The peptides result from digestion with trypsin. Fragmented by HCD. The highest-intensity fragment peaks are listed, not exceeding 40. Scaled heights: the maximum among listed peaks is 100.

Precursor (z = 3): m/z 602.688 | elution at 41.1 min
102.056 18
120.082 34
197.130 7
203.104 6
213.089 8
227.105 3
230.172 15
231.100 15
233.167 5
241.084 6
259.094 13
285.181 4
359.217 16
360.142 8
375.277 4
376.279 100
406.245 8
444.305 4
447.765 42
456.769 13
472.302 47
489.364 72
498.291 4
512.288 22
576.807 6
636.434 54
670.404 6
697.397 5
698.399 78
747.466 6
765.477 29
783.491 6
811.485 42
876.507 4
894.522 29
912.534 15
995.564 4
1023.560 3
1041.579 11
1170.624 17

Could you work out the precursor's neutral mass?
Neutral mass = 3 × (m/z − 1.00728) = 1805.042 Da.

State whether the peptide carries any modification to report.
Yes. To report: a TMT 6/10/11-plex tag on the N-terminus and a TMT 6/10/11-plex tag on K11.

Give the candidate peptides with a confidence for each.
1. (tmt)-ELPELTEEFIK(tmt) (very high)

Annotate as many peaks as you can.
y(1)+ +K(tmt) = 376.279; y(2)+ +I = 489.364; y(3)+ +F = 636.434; y(4)+ +E = 765.477; y(5)+ +E = 894.522; y(5)++ = 447.765; y(6)+ +T = 995.564; y(6)++ = 498.291; b(1)+ +(tmt)-E = 359.217; b(2)+ +L = 472.302; b(4)+ +PE = 698.399; b(5)+ +L = 811.485; b(6)+ +T = 912.534; b(7)+ +E = 1041.579; b(8)+ +E = 1170.624; y(4)-H2O+ = 747.466; y(5)-H2O+ = 876.507; b(7)-H2O+ = 1023.560; a(2)+ = 444.305; a(4)+ = 670.404; a(5)+ = 783.491; int(TE-CO) = 203.104; int(TE-H2O) = 213.089; int(PE) = 227.105; int(TE) = 231.100; int(EE-H2O) = 241.084; int(EE) = 259.094; int(TEE) = 360.142; immonium E = 102.056; immonium F = 120.082; cleaved tag = 230.172

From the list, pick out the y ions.
y1, y2, y3, y4, y5 and y6.

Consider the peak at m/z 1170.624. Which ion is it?
m/z 1170.624 is identified as b(8)+, representing the first 8 residues (ELPELTEE), charge 1+.

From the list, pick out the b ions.
b1, b2, b4, b5, b6, b7 and b8.